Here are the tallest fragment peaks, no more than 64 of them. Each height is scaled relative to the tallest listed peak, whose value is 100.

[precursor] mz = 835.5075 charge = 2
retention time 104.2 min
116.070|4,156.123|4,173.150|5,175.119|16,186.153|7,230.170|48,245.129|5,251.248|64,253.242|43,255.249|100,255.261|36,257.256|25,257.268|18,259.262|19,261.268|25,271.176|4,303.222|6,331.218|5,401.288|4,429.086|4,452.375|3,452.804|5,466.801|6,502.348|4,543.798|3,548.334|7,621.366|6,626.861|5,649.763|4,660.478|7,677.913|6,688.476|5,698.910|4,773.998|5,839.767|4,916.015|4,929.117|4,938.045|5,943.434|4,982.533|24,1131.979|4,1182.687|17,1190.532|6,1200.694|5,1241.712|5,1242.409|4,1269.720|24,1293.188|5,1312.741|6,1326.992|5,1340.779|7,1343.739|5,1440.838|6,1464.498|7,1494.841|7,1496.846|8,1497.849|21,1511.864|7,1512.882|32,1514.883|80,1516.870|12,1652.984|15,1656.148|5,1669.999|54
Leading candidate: (tmt)-TK(tmt)PFYSSLLR
Probability correct: 0.90
Formula: C73[13C]8H130N16[15N]2O19; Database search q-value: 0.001; Precursor neutral mass: 1669.000 Da
Peak annotations: 175.119: y1+, 401.288: y3+, 982.533: y8+, 331.218: b1+, 688.476: b2+, 548.334: b5++, 1182.687: b6+, 1269.720: b7+, 271.176: y2-NH3+, 303.222: a1+, 660.478: a2+, 1669.999: p+, 230.170: whole tag

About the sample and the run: The sample was obtained from Cyprinodon variegatus. The sample: run type: fraction series; material: liver; sex: male; TMT mix: 5 ethinyl estradiol 100 ng/L pools and 5 solvent control (DMSO) pools; time: 7 days exposure. Cleaved with trypsin. The mass spectrometer used for acquisition was LTQ Orbitrap Elite.